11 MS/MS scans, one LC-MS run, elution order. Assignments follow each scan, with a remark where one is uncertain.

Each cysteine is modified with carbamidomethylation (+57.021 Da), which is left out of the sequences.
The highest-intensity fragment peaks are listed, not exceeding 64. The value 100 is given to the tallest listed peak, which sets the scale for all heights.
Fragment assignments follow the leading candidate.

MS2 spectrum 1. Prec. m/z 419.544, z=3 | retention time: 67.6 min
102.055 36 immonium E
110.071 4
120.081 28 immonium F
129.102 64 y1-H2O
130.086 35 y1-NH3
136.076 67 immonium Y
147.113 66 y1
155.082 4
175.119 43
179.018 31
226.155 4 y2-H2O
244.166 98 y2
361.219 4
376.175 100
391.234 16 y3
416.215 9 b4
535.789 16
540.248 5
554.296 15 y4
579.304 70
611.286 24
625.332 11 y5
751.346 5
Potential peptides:
- KSEASEAYFPK, secure, 99%
Matched intensity: 59%; Taxon: Pseudomonas putida; Order not shown by the fragments: K1-A4, S5-E6

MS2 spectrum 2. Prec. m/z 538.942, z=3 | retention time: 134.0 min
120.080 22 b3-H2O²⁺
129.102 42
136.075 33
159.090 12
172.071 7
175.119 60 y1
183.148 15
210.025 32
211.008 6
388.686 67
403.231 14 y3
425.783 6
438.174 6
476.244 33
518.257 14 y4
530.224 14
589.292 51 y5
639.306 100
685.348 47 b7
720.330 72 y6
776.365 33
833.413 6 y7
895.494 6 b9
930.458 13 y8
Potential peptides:
- AKGEDIAPLMADVER, secure, 98%
Matched intensity: 43%; Taxon: Pseudomonas putida; Order not shown by the fragments: A1-A7, V13-E14

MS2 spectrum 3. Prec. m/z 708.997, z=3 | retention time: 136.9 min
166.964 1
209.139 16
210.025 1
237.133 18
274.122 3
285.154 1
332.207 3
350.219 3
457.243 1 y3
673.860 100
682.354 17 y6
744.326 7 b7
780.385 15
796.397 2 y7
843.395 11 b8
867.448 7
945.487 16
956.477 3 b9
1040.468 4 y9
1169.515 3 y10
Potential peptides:
- NSDGRVDVLEDENPGAFYK, probable, 90%
Matched intensity: 21%; Taxon: Pseudomonas putida; Order not shown by the fragments: N1-D7, D11-E12, P14-A16, F17-K19

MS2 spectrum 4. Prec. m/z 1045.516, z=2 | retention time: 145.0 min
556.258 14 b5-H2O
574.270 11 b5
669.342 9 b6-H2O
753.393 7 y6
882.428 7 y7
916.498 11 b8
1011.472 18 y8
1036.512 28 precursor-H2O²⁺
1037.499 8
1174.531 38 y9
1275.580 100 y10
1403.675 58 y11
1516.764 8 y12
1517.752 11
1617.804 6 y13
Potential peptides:
- LTEETLKTYEESYNLTR, secure, 99%
Matched intensity: 94%; Taxon: Pseudomonas putida; Order not shown by the fragments: L1-E4, S12-R17

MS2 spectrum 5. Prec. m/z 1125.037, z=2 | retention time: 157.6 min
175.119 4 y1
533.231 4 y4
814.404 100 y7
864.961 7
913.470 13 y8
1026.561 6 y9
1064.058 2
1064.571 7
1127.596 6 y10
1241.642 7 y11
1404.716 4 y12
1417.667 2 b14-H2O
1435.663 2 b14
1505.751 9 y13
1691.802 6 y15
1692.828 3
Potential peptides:
- SIGDGQGETYNTLVPAIENDR, secure, 99%
Matched intensity: 89%; Taxon: Pseudomonas putida; Order not shown by the fragments: S1-Q6, G7-E8, P15-I17, E18-D20

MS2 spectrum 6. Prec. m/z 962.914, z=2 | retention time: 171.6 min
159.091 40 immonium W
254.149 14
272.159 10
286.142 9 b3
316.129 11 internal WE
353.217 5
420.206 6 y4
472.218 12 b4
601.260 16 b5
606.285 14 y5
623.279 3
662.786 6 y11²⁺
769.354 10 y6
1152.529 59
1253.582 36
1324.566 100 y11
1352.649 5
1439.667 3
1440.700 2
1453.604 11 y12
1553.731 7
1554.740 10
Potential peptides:
- ADVWEPDEDVYWGSEK, probable, 90%
Matched intensity: 60%; Taxon: Pseudomonas putida; Order not shown by the fragments: A1-V3, P6-V10, G13-K16
Probable second peptide in the scan: GITVNSVTPGFIDTDMTR, charge 2, m/z 962.48; its peaks: b3 272.159, y5 623.279, y10 1152.529, y11 1253.582, y12 1352.649, y14 1553.731

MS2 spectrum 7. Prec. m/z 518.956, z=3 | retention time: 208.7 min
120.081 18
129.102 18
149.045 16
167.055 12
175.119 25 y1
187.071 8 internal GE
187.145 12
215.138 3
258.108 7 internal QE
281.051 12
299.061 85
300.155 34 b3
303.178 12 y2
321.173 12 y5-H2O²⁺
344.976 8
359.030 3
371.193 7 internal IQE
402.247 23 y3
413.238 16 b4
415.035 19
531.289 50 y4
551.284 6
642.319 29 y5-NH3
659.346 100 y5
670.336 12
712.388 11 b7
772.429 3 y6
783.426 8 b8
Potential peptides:
- LGELIADAIQEVQR, secure, 99%
Matched intensity: 61%; Taxon: Pseudomonas putida; Order not shown by the fragments: L1-E3, I5-D7

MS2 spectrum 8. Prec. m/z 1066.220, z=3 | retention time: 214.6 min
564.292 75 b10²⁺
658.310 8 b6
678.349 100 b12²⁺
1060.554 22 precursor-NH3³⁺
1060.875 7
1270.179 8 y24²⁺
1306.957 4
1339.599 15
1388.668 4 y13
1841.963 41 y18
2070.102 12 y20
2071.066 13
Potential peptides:
- GRSELDRVVDIDGGLLLSGGTLYVSTYQGR, uncertain, 60%
- something unlisted, uncertain, 40%

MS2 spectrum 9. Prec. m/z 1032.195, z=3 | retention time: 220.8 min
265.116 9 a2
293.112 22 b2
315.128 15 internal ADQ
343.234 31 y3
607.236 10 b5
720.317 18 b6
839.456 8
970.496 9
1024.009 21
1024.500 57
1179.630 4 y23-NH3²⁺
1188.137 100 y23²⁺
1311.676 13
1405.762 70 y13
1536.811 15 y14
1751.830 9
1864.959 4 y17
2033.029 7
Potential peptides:
- YEADQIPAGATLSQLMPDGHLTLTIDPVK, probable, 90%
Matched intensity: 71%; Taxon: Pseudomonas putida; Order not shown by the fragments: Y1-E2, A3-Q5, P7-L12, S13-L15, P17-D26, P27-K29

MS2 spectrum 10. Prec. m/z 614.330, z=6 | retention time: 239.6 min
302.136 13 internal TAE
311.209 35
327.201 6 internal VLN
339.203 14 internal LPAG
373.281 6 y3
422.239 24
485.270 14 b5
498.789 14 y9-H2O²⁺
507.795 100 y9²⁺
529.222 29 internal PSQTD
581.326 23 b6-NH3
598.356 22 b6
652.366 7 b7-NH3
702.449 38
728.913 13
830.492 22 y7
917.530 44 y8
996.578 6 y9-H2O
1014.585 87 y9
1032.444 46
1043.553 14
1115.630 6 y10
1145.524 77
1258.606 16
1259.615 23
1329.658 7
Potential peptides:
- GTVLNLALGFSHPVDYELPAGITAETPSQTDILIK, uncertain, 60%
- something unlisted, uncertain, 40%

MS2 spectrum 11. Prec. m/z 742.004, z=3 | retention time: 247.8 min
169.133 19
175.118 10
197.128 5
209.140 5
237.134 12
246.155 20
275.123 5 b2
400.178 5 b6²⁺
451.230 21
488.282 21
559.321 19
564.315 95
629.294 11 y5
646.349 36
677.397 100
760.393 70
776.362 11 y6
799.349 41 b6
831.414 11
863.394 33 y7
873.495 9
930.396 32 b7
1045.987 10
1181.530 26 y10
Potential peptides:
- HHTFFEMLGNFSFGDYFK, probable, 90%
Matched intensity: 26%; Taxon: Pseudomonas putida; Order not shown by the fragments: T3-E6, G9-F11, G14-K18

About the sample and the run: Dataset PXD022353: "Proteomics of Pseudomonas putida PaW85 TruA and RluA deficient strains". Origin (species): Pseudomonas putida KT2440. Sample conditions: strain: PaW85 (KT2440 isogenic); material: whole cells; genotype: wild type; medium: M9 glucose + casamino acids; time: mid-log phase. The digest was prepared with trypsin. Acquisition was done on LTQ Orbitrap XL.